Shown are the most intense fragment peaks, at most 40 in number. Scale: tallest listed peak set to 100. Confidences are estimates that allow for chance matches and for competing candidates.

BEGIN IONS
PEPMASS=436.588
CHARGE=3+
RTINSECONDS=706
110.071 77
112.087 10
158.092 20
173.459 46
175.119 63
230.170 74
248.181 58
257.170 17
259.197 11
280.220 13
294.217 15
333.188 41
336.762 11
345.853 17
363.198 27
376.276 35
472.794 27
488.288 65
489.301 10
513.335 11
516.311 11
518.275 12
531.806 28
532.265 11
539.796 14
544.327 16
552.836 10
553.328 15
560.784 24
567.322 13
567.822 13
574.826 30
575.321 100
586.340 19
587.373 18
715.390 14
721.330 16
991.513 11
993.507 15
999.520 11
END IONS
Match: (tmt)-K(tmt)LC(cam)DSAR 95%
PTMs: a TMT 6/10/11-plex tag on the N-terminus, a TMT 6/10/11-plex tag on K1 and carbamidomethylation on C3 | Formula: C49[13C]8H100N14[15N]2O16S | Calculated mass: 1306.7433 Da | Matched intensity: 34% | Bonds covered: 4 of 6 | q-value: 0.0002 | Organism: Homo sapiens
Explained peaks: [(230.17, "cleaved tag"), (488.29, "b4^2+"), (175.12, "y1"), (333.19, "y3"), (531.81, "b5^2+"), (158.09, "y1-17"), (721.33, "y6"), (294.22, "b1^2+"), (567.82, "b6^2+ isotope"), (567.32, "b6^2+"), (112.09, "imm R-17")]

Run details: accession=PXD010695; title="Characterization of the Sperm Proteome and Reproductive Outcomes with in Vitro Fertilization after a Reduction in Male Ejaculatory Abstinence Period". In terms of species, the sample is from Homo sapiens. Protease: trypsin. Instrument: Orbitrap Fusion; fragmentation: HCD.